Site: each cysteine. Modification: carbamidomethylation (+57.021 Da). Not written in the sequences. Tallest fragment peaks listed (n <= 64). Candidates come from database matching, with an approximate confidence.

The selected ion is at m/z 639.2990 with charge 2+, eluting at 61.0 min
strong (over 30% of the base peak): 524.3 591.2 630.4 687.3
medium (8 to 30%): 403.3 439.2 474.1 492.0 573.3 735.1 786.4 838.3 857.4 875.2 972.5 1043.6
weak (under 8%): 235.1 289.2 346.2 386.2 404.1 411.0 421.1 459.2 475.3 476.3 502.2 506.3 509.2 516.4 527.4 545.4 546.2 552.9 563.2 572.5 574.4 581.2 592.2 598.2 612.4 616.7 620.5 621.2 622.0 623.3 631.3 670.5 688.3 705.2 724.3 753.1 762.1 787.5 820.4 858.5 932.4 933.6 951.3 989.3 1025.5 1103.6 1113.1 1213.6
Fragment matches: {"687.3": "y8", "591.2": "b6", "403.3": "y4", "573.3": "y6", "786.4": "y9", "1043.6": "y12", "857.4": "y10", "492.0": "b5", "474.1": "b5-H2O", "972.5": "y11", "688.3": "y8 isotope", "346.2": "y3", "421.1": "b4", "612.4": "y7-H2O", "787.5": "y9 isotope", "932.4": "b11", "516.4": "y5", "592.2": "b6 isotope", "1103.6": "b13", "235.1": "b2", "705.2": "b8", "563.2": "a6", "989.3": "b12", "858.5": "y10 isotope", "404.1": "y4 isotope", "574.4": "y6 isotope", "1025.5": "y12-H2O"}
Peptide: SM(ox)ADAVGGGLGGNR 99%
Modified residues: oxidation on M2; Formula: C49H84N18O20S; Calculated monoisotopic mass: 1276.5830 Da; Precursor error: +0.4 ppm; Bonds covered: 11 of 13; Protein's organism: Nephila pilipes; Stretches of unproven order: S1-M2

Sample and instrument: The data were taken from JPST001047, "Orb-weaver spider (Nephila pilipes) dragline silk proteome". Taxonomy: Nephila pilipes. Digested with trypsin. The peptides were measured on LTQ Orbitrap. The fragment scans are low resolution (about ±0.5 m/z).